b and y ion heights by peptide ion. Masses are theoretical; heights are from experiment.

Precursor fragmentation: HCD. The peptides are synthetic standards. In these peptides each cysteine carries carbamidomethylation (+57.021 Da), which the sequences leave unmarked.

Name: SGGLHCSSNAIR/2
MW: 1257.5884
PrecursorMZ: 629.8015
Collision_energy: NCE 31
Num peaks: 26
145.06 2 b_2
175.12 17 y_1
202.08 15 b_3
288.20 4 y_2
315.17 3 b_4
359.24 3 y_3
404.19 1 y_7 2+
452.23 27 b_5
472.72 91 y_8 2+
473.28 2 y_4
486.20 2 b_10 2+
529.26 8 y_9 2+
557.77 14 y_10 2+
560.32 10 y_5
586.29 11 y_11 2+
612.26 13 b_6
647.35 41 y_6
699.29 3 b_7
786.32 1 b_8
807.38 100 y_7
900.36 3 b_9
944.44 47 y_8
971.40 10 b_10
1057.52 2 y_9
1084.48 5 b_11
1114.54 1 y_10

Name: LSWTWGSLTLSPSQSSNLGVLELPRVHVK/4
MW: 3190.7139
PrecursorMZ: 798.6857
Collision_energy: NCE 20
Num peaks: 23
147.11 3 y_1
201.12 6 b_2
488.25 4 b_4
545.84 3 y_9 2+
623.89 9 y_11 2+
654.04 100 y_18 3+
674.33 4 b_5
680.43 3 y_12 2+
683.05 27 y_19 3+
720.74 3 y_20 3+
754.43 4 y_21 3+
780.96 13 y_14 2+
824.48 30 y_15 2+
888.51 17 y_16 2+
902.16 6 y_25 3+
931.47 4 b_8
932.03 11 y_17 2+
935.85 4 y_26 3+
980.55 79 y_18 2+
1024.07 20 y_19 2+
1032.51 11 b_9
1145.60 11 b_10
1232.63 12 b_11

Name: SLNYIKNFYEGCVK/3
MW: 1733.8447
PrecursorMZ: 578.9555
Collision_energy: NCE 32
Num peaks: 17
136.08 100 immonium Y
147.11 67 y_1
201.12 42 b_2
246.18 11 y_2
315.17 12 b_3
463.23 39 y_4
478.23 8 b_4
572.78 20 y_9 2+
592.28 47 y_5
629.32 17 y_10 2+
755.34 33 y_6
767.87 25 y_12 2+
833.45 8 b_7
902.41 20 y_7
980.52 8 b_8
1016.45 40 y_8
1144.55 28 y_9

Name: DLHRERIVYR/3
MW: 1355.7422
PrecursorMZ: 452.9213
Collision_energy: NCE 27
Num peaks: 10
175.12 97 y_1
353.72 81 y_5 2+
404.21 100 b_6 2+
418.24 61 y_6 2+
437.25 40 y_3
496.29 37 y_7 2+
550.33 48 y_4
564.82 24 y_8 2+
591.82 55 b_9 2+
651.32 20 b_5